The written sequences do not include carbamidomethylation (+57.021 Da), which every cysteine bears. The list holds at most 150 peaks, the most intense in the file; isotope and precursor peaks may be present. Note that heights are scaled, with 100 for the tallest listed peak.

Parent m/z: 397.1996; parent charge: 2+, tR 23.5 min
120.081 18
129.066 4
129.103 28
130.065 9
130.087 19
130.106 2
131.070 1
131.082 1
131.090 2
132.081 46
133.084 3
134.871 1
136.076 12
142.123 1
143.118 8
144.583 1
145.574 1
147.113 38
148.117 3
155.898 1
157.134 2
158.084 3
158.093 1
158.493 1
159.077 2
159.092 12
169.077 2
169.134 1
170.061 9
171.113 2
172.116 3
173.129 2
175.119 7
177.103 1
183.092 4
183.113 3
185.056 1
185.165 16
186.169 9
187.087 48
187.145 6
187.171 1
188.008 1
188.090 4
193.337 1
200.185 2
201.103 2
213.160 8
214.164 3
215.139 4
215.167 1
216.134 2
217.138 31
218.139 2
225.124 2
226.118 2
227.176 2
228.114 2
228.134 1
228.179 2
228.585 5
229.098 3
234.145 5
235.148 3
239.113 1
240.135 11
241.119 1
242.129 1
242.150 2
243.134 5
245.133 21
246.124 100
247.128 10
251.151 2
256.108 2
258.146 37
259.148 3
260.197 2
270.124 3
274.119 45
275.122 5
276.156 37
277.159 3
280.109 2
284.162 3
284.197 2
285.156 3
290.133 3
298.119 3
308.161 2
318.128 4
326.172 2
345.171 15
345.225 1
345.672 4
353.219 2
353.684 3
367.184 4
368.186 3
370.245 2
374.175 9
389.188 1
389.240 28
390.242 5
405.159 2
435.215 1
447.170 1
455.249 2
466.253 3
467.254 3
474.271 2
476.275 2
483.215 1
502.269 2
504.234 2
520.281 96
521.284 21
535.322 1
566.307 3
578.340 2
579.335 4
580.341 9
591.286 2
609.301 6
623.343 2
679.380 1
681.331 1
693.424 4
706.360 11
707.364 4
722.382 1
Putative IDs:
1. STESELK, 0.90
Modifications: none; Molecular formula: C32H56N8O15; Calculated mass: 792.3865 Da; Precursor mass error: -2.3 ppm; Explained intensity: 17%; Bond coverage: 5 of 6; Neutral mass: 792.385 Da
Explained peaks:
- 147.113: y1 +K
- 260.197: y2 +L
- 389.240: y3 +E
- 476.275: y4 +S
- 706.360: y6 +TE
- 353.684: y6++
- 318.128: b3 +STE
- 405.159: b4 +S
- 129.103: y1-H2O
- 130.087: y1-NH3
- 345.171: y6-NH3++
- 290.133: a3
- 130.106: y1-H2O M+1
- 148.117: y1 M+1
- 345.672: y6-NH3++ M+1
- 390.242: y3 M+1
- 707.364: y6 M+1

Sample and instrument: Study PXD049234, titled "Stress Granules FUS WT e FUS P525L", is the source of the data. The sample under study is from Homo sapiens. Conditions of this sample: material: stress granule immunoprecipitate; genotype: FUS P525L; treatment: anti-GFP pull-down (GFP-G3BP1); stress: sodium arsenite 0.5 mM. Proteins were cut into peptides with trypsin. Precursors were fragmented using HCD; instrument: Orbitrap Exploris 480.